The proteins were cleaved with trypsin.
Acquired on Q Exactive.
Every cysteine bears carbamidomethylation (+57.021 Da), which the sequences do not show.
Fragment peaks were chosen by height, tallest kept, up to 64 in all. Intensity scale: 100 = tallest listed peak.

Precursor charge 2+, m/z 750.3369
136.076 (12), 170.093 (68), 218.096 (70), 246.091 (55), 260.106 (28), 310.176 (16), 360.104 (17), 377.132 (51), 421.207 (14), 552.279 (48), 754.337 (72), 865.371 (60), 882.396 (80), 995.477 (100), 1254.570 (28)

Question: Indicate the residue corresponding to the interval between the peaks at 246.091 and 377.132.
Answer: Gap of 131.041 observed, consistent with residue mass 131.040 for methionine (M).

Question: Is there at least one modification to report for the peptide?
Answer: No modifications to list.

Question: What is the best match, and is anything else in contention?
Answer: NMMQIQSDNQYK
Reliability: high

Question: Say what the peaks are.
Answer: 136.076 is imm Y; 218.096 is a2; 246.091 is b2; 260.106 is int(MQ); 310.176 is y2; 360.104 is b3-NH3; 377.132 is b3; 421.207 is y3-NH3; 552.279 is y4; 754.337 is y6; 865.371 is y7-NH3; 882.396 is y7; 995.477 is y8; 1254.570 is y10